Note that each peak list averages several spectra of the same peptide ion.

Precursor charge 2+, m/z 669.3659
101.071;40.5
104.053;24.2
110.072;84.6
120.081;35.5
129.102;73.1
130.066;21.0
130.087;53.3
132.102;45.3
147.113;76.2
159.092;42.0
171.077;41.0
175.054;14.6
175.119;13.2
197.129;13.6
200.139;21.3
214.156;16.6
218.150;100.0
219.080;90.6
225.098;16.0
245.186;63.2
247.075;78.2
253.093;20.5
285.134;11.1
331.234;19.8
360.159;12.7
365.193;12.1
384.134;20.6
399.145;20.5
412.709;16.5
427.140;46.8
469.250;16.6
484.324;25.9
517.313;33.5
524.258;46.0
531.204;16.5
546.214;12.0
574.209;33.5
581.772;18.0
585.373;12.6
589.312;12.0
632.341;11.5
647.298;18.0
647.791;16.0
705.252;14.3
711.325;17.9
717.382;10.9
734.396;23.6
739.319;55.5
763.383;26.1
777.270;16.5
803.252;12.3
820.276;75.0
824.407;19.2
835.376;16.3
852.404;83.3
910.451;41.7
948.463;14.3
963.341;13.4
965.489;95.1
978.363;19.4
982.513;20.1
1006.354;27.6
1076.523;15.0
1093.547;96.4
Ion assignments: y1 132.102, y2 245.186, b2 247.075, b3 360.159, b6 739.319, b7 852.404, b8 965.489, b9 1093.547, b7-NH3 835.376, b8-NH3 948.463, b9-NH3 1076.523, a2 219.080, a6 711.325, a7 824.407, int NHL 365.193, imm Q 101.071, imm M 104.053, imm H 110.072
Rank 1: DMIQNHLLQIL
Assignment confidence: confident
Modifications: none
Elemental formula: C59H100N16O17S
Theoretical neutral mass: 1336.7173 Da
Share of listed intensity explained: 41%
From protein: Glucose-6-phosphate 1-dehydrogenase (zwf, P0AC53)
Order taken from the database: D1-M2, Q4-H6

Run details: This sample is of Escherichia coli origin. Method used for fragmentation: HCD.